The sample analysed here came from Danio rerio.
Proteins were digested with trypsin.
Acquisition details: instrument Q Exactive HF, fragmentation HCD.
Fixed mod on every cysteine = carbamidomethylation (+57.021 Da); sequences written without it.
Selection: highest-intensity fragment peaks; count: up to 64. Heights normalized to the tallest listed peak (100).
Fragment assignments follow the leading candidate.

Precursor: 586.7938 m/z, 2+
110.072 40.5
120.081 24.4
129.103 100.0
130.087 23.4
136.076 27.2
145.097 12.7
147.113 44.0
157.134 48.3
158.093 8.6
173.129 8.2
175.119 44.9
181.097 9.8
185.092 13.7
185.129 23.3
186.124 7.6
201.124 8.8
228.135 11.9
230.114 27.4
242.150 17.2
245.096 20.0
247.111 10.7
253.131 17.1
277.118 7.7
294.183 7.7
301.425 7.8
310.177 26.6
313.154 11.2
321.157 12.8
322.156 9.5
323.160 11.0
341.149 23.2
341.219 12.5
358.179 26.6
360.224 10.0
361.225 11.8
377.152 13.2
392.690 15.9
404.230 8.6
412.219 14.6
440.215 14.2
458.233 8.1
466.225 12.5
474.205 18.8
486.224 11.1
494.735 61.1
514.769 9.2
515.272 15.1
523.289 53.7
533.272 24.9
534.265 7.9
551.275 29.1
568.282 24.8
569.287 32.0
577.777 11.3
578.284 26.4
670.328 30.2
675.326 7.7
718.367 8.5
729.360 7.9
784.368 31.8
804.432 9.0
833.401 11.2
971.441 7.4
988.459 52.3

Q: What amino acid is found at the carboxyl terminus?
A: Arginine, i.e. R.

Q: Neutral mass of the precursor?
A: 1171.573 Da, calculated as (m/z − 1.00728) × 2.

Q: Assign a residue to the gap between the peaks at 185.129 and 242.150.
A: Gap of 57.021 observed, consistent with residue mass 57.021 for glycine (G).

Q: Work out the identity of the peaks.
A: 110.072 = imm. H, 120.081 = imm. F, 157.134 = a2, 158.093 = y1-NH3, 175.119 = y1, 185.129 = b2, 230.114 = int. QT, 242.150 = b3, 392.690 = y6++, 404.230 = y3, 440.215 = b8-H2O++, 466.225 = y7++, 486.224 = y8-NH3++, 494.735 = y8++, 533.272 = y4, 551.275 = y9++, 578.284 = precursor-NH3++, 670.328 = y5, 784.368 = y6, 971.441 = y8-NH3, 988.459 = y8

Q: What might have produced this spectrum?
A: ALGFNHEQTR
Est. probability: 0.99